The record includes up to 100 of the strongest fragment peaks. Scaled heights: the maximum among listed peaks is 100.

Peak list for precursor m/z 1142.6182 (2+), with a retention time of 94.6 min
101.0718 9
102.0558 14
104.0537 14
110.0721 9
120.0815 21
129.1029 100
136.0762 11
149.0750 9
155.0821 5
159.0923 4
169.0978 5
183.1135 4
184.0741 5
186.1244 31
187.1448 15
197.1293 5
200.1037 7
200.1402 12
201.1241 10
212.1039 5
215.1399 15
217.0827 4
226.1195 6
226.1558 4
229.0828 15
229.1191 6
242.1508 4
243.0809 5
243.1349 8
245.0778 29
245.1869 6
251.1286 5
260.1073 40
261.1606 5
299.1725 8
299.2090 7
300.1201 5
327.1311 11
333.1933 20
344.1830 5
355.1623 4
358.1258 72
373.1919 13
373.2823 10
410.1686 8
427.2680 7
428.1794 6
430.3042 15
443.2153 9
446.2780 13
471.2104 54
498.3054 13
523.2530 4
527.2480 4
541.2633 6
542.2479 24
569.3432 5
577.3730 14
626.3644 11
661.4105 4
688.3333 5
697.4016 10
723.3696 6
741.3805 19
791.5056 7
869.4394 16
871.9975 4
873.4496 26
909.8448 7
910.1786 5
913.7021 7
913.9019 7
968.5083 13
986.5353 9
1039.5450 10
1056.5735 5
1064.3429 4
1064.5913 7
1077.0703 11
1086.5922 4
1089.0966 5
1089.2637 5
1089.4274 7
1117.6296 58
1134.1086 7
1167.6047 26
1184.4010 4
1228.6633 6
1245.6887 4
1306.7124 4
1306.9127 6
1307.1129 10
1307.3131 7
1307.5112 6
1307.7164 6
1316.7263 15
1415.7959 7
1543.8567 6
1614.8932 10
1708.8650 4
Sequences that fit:
1) [+42.0106]-ADEIAKAQVAQPGGDTIFGKII (99%)
PTMs: acetylation on the N-terminus
Share of listed intensity explained: 48%
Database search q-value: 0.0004
Protein: Adenosine 5'-monophosphoramidase HINT1 (Hint1, P70349)
Location: 2-23
Residues whose order the peaks leave open: A1-D2, P12-D15, T16-I17
Annotated peaks: 358.1258 [b3], 1117.6296 [y11], 471.2104 [b4], 1167.6047 [b11], 542.2479 [b5], 120.0815 [imm. F], 333.1933 [int(FGK)], 741.3805 [b7], 869.4394 [b8], 430.3042 [y4], 1316.7263 [y13], 229.0828 [b2], 577.3730 [y5], 102.0558 [imm. E], 446.2780 [int(IFGK)], 968.5083 [b9], 327.1311 [int(PGGD)], 1077.0703 [b21(2+)], 1614.8932 [y16], 1039.5450 [b10], 373.2823 [y3], 443.2153 [a4], 101.0718 [imm. Q], 299.1725 [int(AQV)], 1134.1086 [parent-17(2+)], 1415.7959 [y14], 427.2680 [int(KAQV)], 791.5056 [y7], 299.2090 [int(GKI)], 1228.6633 [y12-17], 723.3696 [b7-18], 541.2633 [int(PGGDTI)], 428.1794 [int(PGGDT)], 245.1869 [y2], 1543.8567 [y15], 212.1039 [int(PGG)], 871.9975 [y17(2+)], 1245.6887 [y12]

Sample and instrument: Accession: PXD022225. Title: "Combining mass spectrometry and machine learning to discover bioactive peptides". Species of origin: Mus musculus. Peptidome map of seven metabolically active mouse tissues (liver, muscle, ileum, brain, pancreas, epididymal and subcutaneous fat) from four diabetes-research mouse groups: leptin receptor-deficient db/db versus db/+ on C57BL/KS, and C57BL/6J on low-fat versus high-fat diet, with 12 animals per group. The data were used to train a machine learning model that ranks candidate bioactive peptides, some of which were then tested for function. Sample details: material: brain; strain: C57BL/KS; genotype: Lepr db/+; health: lean control; time: age 15 weeks. The spectra come from peptides that were not subjected to protease digestion. The fragmentation method was HCD.